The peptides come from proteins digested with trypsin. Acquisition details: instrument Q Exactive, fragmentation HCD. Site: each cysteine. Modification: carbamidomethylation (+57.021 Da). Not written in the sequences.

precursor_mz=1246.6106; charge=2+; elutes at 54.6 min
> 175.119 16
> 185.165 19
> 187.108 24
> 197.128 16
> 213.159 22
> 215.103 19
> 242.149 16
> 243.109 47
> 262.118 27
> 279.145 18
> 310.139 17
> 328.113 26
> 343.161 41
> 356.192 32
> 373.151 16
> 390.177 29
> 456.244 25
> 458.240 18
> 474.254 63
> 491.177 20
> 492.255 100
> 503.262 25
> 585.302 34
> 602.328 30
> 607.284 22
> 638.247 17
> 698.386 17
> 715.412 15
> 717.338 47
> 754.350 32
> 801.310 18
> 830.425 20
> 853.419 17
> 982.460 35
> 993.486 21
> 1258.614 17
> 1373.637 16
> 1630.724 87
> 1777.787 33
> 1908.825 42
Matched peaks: nothing assigned
Candidates, best first: unidentified
Neutral mass: 2491.207 Da